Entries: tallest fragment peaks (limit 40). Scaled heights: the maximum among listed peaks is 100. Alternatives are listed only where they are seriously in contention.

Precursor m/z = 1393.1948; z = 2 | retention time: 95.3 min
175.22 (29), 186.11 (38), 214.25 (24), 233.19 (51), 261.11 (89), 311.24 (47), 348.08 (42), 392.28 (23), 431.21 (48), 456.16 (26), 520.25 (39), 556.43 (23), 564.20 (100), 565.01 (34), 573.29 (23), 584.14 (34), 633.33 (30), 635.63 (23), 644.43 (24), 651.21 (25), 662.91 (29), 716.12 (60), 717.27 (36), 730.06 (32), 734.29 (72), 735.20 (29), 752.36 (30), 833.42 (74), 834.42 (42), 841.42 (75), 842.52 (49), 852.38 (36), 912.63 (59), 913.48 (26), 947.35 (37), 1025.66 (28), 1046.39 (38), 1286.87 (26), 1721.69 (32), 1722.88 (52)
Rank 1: NVPYSTDSTVPAASAGELIAHALQMNK - 0.90
Modified residues: none
Elemental formula: C120H193N33O41S
Monoisotopic mass: 2784.3752 Da
Intensity explained: 42%
Bonds covered: 9 of 26
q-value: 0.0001
Precursor neutral mass: 2784.375 Da
Ions assigned: y2+ (261.11); y7+ (841.42); y8+ (912.63); y7+ 13C (842.52); b3+ (311.24); y4+ (520.25); a2+ (186.11); b10-H2O+ (1046.39); b9-H2O+ (947.35); y5+ (633.33); y9+ (1025.66); y8+ 13C (913.48); b4-H2O+ (456.16); y25++ (1286.87); b6-H2O+ (644.43); b2+ (214.25); y3+ (392.28)

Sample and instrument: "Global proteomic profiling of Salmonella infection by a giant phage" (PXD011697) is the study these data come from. The sample under study is from Salmonella phage SPN3US. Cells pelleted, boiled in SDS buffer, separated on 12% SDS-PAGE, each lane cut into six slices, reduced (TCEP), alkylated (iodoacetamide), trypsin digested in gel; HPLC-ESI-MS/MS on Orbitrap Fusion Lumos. The proteins were cleaved with trypsin. MS instrument: Orbitrap Fusion Lumos. Fragment m/z values are accurate only to about 0.5.